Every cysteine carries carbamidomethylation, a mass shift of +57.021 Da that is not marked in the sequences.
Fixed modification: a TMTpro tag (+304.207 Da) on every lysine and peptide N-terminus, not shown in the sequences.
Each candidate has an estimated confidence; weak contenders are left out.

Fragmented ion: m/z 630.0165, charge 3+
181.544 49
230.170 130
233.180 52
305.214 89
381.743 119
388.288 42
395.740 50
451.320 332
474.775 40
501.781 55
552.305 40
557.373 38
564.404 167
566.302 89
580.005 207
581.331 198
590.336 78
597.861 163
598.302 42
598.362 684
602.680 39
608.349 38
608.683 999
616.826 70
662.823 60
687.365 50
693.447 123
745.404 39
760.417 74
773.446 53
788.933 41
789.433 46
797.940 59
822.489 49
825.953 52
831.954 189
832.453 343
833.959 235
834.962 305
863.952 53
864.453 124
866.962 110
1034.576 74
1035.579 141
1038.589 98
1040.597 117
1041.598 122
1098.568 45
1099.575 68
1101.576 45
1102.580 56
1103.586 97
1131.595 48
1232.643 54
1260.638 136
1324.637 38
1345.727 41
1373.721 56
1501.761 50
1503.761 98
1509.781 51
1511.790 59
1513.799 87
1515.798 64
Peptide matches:
#1 RISEM[+15.9949]EEELK (0.90)
Elemental formula: C68[13C]14H140N16[15N]4O27S; Intensity explained: 32%; Cleavages seen: 5 of 9; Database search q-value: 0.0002; Protein: Protein phosphatase 1 regulatory subunit 12A (Ppp1r12a, Q9DBR7); Position in protein: 992-1001
Assignments: prec-CH4SO 3+ = 608.683, y1 = 451.320, y2 = 564.404, b8-CH4SO = 1260.638, y3 = 693.447, cleaved tag = 305.214, y6-CH4SO = 1034.576, b8 2+ = 662.823, b9-CH4SO = 1373.721, b4-NH3 = 773.446, b4 2+ = 395.740, y4 = 822.489, b7-CH4SO = 1131.595, y6 = 1098.568, b7 2+ = 598.302, b8 = 1324.637, b2-NH3 = 557.373

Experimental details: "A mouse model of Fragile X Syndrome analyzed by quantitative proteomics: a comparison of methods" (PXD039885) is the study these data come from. The specimen is from Mus musculus. Recorded for this sample: material: cerebellum; tmt mix: wild type and Fmr1 knockout. The protease used was trypsin. Acquisition: HCD on Orbitrap Eclipse.